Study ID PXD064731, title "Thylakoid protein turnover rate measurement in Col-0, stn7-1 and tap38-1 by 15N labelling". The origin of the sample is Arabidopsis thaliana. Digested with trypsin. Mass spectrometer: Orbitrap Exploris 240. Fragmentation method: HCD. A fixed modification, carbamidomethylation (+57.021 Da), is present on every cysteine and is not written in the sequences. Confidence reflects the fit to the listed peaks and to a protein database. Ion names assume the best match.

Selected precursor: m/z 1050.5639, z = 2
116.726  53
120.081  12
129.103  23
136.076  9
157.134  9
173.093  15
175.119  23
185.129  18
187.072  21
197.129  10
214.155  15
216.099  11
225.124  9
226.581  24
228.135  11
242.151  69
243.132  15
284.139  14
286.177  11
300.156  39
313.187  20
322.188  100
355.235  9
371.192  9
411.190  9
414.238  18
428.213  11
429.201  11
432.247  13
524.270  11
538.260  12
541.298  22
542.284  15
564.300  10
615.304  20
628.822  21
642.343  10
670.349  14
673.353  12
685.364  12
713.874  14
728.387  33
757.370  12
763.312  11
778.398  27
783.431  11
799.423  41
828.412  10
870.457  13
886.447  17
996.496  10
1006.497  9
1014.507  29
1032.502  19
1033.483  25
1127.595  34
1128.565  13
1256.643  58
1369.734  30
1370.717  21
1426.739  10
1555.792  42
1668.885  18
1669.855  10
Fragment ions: {"y4+": 432.247, "b5+": 615.304, "b6+": 728.387, "b7+": 799.423, "b8+": 886.447, "b9+": 1014.507, "b10+": 1127.595, "b10++": 564.300, "b11+": 1256.643, "b11++": 628.822, "b12+": 1369.734, "b12++": 685.364, "b13+": 1426.739, "b13++": 713.874, "b14+": 1555.792, "b14++": 778.398, "b15+": 1668.885, "y2-H2O+": 173.093, "y3-H2O+": 286.177, "y4-H2O+": 414.238, "b9-H2O+": 996.496, "int DIA": 300.156, "int QLA": 313.187, "int IQL": 355.235, "int QLE": 371.192, "int GEIQ": 428.213, "int EDIA": 429.201}
Proposed peptides: {"KQ[+0.9840]LEDIASQLELGEIQLAT": "95%"}
Monoisotopic mass: 2099.0998 Da
Matched intensity: 45%
Cleavages seen: 11 of 18
Protein's organism: Arabidopsis thaliana
Observed mass: 2099.113 Da
Residues whose order the peaks leave open: K1-D5, Q16-T19